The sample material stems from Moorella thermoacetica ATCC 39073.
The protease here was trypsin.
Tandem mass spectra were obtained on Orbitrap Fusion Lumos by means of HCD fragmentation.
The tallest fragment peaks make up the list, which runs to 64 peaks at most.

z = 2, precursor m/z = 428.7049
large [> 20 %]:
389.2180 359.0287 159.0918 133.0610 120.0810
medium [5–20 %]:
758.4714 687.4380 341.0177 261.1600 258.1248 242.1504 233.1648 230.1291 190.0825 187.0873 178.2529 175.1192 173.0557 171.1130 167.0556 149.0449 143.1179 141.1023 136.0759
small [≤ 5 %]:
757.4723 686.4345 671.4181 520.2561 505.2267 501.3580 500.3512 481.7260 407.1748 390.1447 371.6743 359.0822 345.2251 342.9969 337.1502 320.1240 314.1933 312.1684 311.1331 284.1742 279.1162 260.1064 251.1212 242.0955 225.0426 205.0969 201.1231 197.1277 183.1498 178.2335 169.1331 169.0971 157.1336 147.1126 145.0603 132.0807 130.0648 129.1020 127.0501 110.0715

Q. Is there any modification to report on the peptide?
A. None.

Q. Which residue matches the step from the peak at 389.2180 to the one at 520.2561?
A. The separation is 131.0381, consistent with methionine (M) at residue mass 131.0405.

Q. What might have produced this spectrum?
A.
1) FIQMFGN	95%

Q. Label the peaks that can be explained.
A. 133.0610 [y1 +N]; 190.0825 [y2 +G]; 337.1502 [y3 +F]; 261.1600 [b2 +FI]; 389.2180 [b3 +Q]; 520.2561 [b4 +M]; 173.0557 [y2-NH3]; 320.1240 [y3-NH3]; 233.1648 [a2]; 407.1748 [internal-QMF]; 120.0810 [F immonium]